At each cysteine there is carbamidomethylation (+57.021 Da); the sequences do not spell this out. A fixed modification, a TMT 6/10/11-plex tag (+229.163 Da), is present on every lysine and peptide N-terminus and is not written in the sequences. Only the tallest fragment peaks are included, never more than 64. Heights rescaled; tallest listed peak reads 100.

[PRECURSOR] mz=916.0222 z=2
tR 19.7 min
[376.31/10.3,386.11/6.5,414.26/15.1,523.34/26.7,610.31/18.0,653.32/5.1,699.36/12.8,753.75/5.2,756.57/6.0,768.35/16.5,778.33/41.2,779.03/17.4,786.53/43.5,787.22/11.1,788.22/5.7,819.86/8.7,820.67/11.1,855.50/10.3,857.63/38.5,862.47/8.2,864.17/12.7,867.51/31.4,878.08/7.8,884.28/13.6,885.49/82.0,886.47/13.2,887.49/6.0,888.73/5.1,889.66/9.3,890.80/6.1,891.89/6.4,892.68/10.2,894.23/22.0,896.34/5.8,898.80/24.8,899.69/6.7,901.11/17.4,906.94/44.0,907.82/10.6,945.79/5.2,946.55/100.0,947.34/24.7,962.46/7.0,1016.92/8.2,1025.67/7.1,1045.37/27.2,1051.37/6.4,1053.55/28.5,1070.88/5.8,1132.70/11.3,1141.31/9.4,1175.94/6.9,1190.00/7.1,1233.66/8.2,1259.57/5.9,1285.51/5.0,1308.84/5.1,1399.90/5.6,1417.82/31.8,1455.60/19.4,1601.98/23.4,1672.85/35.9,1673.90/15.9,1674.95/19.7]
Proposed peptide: PSPSTSVPAPASFK
Confidence in the match: 0.99
Other candidates: -
Modified residues: only the fixed ones | Elemental formula: C78[13C]8H137N17[15N]2O24 | Calculated mass: 1830.0293 Da | Error: +0.3 ppm | Bonds covered: 9 of 13 | Protein match: E3 SUMO-protein ligase RanBP2 (RANBP2, P49792) | Position in protein: 1572-1585 | Protein's organism: Homo sapiens
Matched peaks: y1 (376.31) | a2 (386.11) | b2 (414.26) | y2 (523.34) | y3 (610.31) | b5 (699.36) | b6-H2O (768.35) | y5 (778.33) | b6 (786.53) | b7-H2O (867.51) | b7 (885.49) | b7 isotope (886.47) | prec-H2O(2+) (906.94) | y7 (946.55) | a9 (1025.67) | b9 (1053.55) | y9 (1132.70) | y10 (1233.66) | b12 (1308.84) | y12-H2O (1399.90) | y12 (1417.82)

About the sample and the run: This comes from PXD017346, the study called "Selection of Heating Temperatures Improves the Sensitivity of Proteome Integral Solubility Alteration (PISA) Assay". Sample source (organism): Homo sapiens. Peptides were generated by digestion with trypsin. Acquired on Orbitrap Fusion with CID. Fragment tolerance: 0.5 m/z.